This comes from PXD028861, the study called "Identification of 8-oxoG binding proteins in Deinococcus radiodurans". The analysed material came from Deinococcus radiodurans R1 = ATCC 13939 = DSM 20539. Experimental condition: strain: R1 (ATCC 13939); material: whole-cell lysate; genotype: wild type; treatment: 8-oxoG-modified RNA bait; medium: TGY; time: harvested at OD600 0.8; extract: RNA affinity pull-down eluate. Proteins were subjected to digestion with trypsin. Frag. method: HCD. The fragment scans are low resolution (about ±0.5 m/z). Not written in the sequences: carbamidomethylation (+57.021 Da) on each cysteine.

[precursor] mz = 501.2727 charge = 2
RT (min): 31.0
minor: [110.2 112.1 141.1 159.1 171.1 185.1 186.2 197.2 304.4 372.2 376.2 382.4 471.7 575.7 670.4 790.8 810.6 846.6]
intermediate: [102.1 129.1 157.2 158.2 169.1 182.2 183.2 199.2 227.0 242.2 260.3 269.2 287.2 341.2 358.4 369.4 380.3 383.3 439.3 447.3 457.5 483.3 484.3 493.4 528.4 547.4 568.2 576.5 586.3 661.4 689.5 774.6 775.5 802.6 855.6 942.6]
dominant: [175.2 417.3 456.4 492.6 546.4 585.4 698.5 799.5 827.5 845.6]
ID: RAIDELER
ID confidence: confident
Modifications: none; Share of listed intensity explained: 52%; Bonds covered: 7 of 7; From protein: Histidine utilization repressor HutC, putative (DR_0265, Q9RXP4); Organism: Deinococcus radiodurans; Stretches of unproven order: none
Explained peaks: a1 (129.1), y1-H2O (157.2), y1 (175.2), y2 (304.4), y3 (417.3), b4 (456.4), b4 iso1 (457.5), parent-H2O 2+ (492.6), y4-H2O (528.4), y4 (546.4), y4 iso1 (547.4), b5 (585.4), b5 iso1 (586.3), y5 (661.4), b6 (698.5), y6 (774.6), b7 (827.5), y7 (845.6), y7 iso1 (846.6)